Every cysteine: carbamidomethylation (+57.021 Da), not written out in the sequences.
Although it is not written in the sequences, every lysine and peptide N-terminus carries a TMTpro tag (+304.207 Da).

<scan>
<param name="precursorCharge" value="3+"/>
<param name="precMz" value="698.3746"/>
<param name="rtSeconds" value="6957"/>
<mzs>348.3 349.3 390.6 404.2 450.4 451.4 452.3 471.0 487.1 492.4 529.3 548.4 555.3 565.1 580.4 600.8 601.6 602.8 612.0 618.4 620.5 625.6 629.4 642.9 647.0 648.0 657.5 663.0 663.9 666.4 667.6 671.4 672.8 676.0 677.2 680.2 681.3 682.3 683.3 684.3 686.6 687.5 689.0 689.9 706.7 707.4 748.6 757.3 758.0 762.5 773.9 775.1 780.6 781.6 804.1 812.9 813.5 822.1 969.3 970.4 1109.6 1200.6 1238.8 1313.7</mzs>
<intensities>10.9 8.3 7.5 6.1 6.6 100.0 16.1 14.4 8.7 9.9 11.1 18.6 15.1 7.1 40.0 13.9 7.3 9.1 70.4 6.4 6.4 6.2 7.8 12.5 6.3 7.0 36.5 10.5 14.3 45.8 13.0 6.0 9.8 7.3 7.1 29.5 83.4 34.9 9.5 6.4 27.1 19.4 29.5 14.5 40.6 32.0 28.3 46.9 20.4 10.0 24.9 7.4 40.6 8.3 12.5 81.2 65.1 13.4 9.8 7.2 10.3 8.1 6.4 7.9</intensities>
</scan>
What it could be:
1. TYLDGEGCIVTEK | 99%
Molecular formula: C79[13C]14H151N17[15N]4O30S
Calculated mass: 2092.1008 Da
Mass error: +0.6 ppm
Explained intensity: 47%
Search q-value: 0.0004
Species: Homo sapiens
Residues whose order the peaks leave open: T1-L3, D4-G5, G7-C8
Assignments: 451.4 y1, 681.3 y3, 812.9 b12-H2O²⁺, 757.3 b11²⁺, 706.7 y10²⁺, 780.6 y4, 580.4 y2, 657.5 b9²⁺, 682.3 y3 isotope, 748.6 b11-H2O²⁺, 452.3 y1 isotope, 600.8 b8²⁺, 822.1 b12²⁺, 762.5 y4-H2O, 492.4 b6²⁺, 781.6 y4 isotope, 1200.6 b8, 1313.7 b9, 620.5 y8²⁺

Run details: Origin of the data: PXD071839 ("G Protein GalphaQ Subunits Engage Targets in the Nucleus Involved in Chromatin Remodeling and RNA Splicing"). Sampled organism(s): Homo sapiens. Biotin labeling (500 µM, 1 h), streptavidin pulldown, on-bead trypsin digestion, TMT10plex labeling, high-pH reversed-phase fractionation into 8 fractions; nano-LC C18 on Orbitrap Fusion with multinotch SPS-MS3; Proteome Discoverer 2.4. Conditions of this sample: strain: HEK293A; material: cells; extract: streptavidin pulldown of biotinylated proteins; multiplexed conditions: Galphaq(Q209L)-TurboID, Galphaq(wild type)-TurboID, TurboID-CaaX control. Proteins were proteolysed with trypsin. Instrument used: Orbitrap Fusion. Fragmentation used: CID. MS2 resolution: low (0.5 m/z tolerance).